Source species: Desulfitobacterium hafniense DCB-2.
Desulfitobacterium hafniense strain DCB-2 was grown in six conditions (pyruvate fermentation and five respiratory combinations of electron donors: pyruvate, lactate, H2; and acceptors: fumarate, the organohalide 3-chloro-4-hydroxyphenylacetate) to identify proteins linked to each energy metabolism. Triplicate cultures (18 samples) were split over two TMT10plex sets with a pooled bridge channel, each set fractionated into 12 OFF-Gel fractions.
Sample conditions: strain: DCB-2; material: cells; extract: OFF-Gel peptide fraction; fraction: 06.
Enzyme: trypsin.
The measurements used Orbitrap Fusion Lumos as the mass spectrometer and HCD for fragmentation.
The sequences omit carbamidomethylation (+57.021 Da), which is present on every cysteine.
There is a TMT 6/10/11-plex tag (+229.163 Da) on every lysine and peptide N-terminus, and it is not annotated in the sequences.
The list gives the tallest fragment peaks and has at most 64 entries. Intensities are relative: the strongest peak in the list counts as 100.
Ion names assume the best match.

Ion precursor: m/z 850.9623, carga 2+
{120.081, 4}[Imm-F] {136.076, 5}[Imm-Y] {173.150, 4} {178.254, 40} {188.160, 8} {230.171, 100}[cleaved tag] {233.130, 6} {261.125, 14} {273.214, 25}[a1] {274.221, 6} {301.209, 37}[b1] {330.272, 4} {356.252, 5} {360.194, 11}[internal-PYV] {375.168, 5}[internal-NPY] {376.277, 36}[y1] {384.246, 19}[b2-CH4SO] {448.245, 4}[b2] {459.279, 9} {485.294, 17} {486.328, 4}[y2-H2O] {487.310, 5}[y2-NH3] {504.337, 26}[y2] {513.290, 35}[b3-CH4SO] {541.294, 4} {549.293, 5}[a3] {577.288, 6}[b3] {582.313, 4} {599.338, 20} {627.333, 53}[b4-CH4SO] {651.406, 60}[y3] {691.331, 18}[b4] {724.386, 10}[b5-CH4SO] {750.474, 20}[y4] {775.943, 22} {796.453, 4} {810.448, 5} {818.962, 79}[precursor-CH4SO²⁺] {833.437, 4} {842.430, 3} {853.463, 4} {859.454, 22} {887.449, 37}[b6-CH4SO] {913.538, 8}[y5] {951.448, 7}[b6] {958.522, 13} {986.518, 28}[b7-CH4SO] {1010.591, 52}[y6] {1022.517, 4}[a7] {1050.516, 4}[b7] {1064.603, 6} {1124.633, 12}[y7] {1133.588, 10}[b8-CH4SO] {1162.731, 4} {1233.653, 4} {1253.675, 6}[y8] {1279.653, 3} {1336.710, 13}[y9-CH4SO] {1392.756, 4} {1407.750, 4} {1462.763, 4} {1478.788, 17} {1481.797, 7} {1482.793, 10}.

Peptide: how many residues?
The peptide has 10 residues.

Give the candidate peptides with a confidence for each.
AM[+15.9949]ENPYVFQK
Estimated probability: 99%

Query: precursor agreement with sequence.
Against the calculated m/z of 850.9577, the error is +5.4 ppm.

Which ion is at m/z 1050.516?
The ion observed at m/z 1050.516 is b7. It represents the first 7 residues (AMENPYV), charge 1+.

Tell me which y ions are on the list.
y1, y2, y3, y4, y5, y6, y7 and y8.

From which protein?
Phosphoglucosamine mutase (glmM, Q24NW7), residues 383 to 392.